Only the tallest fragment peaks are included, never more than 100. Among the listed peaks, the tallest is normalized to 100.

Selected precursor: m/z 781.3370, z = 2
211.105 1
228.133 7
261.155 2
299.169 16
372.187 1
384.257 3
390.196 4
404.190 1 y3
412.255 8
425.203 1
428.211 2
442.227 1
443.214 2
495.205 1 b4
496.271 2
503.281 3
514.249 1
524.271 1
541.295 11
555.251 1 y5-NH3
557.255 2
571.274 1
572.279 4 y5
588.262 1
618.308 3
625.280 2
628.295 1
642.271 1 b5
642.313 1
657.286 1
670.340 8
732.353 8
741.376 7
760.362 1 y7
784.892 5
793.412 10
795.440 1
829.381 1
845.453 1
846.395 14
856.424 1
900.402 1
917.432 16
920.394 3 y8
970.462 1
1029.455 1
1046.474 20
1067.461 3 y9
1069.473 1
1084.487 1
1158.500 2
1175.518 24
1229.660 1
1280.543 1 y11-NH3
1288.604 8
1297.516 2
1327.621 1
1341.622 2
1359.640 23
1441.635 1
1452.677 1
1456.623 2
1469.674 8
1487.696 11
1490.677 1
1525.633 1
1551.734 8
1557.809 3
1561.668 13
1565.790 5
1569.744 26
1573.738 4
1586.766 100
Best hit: YTTEFC[Carbamidomethyl]STPAC[Carbamidomethyl]PK [probable]
Mods: carbamidomethylation on C6 and carbamidomethylation on C11
Elemental formula: C67H100N16O23S2
Theoretical neutral mass: 1560.6589 Da
Explained intensity: 4%
Bond coverage: 5 of 12
Protein match: Tissue-type plasminogen activator (Plat, P11214)
Residues: 195-207
Observed mass: 1560.659 Da
Residues whose order the peaks leave open: Y1-E4, S7-T8, P9-A10, C11-K13

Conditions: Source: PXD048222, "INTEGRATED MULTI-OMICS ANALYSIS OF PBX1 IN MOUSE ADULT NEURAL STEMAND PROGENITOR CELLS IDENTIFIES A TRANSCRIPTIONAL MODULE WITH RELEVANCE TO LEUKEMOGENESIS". The sample is from Mus musculus. The proteins had been digested by trypsin. The instrument used was timsTOF Pro 2. Note that fragments of known charge are reported as if singly charged.